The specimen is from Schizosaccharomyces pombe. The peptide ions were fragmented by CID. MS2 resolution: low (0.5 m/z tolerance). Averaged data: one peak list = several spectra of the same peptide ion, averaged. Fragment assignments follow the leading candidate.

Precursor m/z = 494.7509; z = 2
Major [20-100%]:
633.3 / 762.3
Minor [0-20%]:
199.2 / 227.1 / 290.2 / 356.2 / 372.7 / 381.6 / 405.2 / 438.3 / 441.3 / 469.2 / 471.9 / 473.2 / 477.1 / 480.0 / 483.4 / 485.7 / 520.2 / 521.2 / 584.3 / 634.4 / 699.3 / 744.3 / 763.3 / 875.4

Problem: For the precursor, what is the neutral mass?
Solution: 987.487 Da; that is (m/z − 1.00728) times 2.

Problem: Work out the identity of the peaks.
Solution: a2 = 199.2, b2 = 227.1, y2 = 290.2, b3 = 356.2, y3 = 405.2, b4 = 469.2, prec-H2O++ = 485.7, y4 = 520.2, y4 iso1 = 521.2, b5 = 584.3, y5 = 633.3, y5 iso1 = 634.4, b6 = 699.3, y6-H2O = 744.3, y6 = 762.3, y6 iso1 = 763.3

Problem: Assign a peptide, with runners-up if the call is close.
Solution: LIEIDDDR
Est. probability: 99%
Close rivals: none

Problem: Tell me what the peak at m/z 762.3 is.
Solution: The peak at m/z 762.3 belongs to y6, i.e. the last 6 residues (EIDDDR), charge 1+.

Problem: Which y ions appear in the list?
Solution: y2, y3, y4, y5 and y6.